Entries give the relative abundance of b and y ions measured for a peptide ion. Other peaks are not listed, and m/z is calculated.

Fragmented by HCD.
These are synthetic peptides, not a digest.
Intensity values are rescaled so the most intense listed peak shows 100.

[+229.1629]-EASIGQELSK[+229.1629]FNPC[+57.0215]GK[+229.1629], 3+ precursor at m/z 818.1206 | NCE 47
359.213 100 b1
376.276 24 y1
430.250 62 b2
433.297 36 y2
517.282 91 b3
593.328 19 y3
630.366 22 b4
687.387 18 b5
690.381 50 y4
751.435 2 b10^2+
804.424 10 y5
815.446 18 b6
944.489 17 b7
951.492 5 y6
1057.573 5 b8
1144.605 4 b9

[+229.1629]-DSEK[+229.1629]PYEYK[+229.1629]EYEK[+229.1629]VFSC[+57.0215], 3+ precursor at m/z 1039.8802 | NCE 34
179.048 29 y1
266.081 20 y2
345.197 100 b1
413.149 6 y3
432.229 20 b2
459.768 23 b4^2+
561.272 54 b3
589.827 14 b6^2+
654.348 29 b7^2+
735.879 6 b8^2+
824.444 11 y9^2+
869.475 94 y5
905.976 26 y10^2+
914.508 29 b9^2+
918.530 63 b4
970.497 9 y11^2+
979.030 26 b10^2+
998.518 20 y6
1060.561 11 b11^2+
1100.555 23 y13^2+
1125.083 26 b12^2+
1161.581 29 y7
1178.646 6 b6
1279.184 9 y14^2+
1290.624 11 y8
1307.688 20 b7
1387.222 11 y16^2+
1470.752 6 b8
1647.882 6 y9

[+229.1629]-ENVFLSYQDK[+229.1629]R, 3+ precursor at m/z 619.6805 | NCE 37
175.119 18 y1
266.692 100 y2^2+
324.206 4 y3^2+
359.213 12 b1
388.235 2 y4^2+
469.766 3 y5^2+
473.256 19 b2
513.282 4 y6^2+
532.377 16 y2
569.825 3 y7^2+
572.324 41 b3
643.359 8 y8^2+
647.404 3 y3
692.893 5 y9^2+
719.393 38 b4
749.914 13 y10^2+
775.462 3 y4
832.477 18 b5
841.961 17 b10^2+
919.509 13 b6
938.526 4 y5
1025.558 10 y6
1082.572 3 b7
1138.642 7 y7
1210.631 2 b8
1285.710 7 y8
1325.657 18 b9

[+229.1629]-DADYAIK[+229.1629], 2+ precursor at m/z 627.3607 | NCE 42
345.197 42 b1
376.276 48 y1
416.234 12 b2
489.360 22 y2
531.261 100 b3
560.397 16 y3
694.325 34 b4
723.460 22 y4
765.362 39 b5
838.487 10 y5
878.446 11 b6
909.524 10 y6